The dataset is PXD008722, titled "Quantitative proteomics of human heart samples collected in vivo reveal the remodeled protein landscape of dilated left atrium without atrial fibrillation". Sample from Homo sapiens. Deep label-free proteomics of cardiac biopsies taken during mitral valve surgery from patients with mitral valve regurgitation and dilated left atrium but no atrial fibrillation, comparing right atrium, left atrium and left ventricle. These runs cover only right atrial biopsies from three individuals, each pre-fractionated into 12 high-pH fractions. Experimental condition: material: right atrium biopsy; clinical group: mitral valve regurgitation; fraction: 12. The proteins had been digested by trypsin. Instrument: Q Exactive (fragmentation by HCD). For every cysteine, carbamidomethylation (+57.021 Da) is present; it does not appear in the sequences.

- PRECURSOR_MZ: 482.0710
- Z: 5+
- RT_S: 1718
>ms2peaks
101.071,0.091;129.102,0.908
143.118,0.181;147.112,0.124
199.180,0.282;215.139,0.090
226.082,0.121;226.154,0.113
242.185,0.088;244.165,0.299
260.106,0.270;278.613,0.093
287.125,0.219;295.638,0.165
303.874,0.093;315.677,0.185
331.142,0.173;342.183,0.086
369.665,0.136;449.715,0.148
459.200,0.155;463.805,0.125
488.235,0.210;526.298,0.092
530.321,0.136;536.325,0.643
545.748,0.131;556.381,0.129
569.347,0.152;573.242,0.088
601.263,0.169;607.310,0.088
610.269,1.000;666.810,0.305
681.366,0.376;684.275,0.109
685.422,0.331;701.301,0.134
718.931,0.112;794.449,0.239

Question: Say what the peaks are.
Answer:
147.112,y1 +K
244.165,y2 +P
556.381,y5 +AIK
685.422,y6 +E
463.805,y8^2 +LK
718.931,y13^2
536.325,y15^3 +GI
569.347,y16^3 +V
260.106,b2 +VC
331.142,b3 +A
459.200,b4 +Q
573.242,b5 +N
701.301,b6 +Q
129.102,y1-H2O
226.154,y2-H2O
684.275,b6-NH3
101.071,imm. Q

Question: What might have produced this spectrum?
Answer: VCAQNQVGIGRPAELKEAIKPK
Match probability: 99%

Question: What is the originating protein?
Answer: Titin (TTN, Q8WZ42), residues 19504 to 19525.

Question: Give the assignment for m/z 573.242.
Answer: It is b5 at m/z 573.242: the first 5 residues (VCAQN), charge 1+.

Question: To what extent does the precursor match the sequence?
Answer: The calculated m/z comes out at 482.0715, for an error of -1.1 ppm.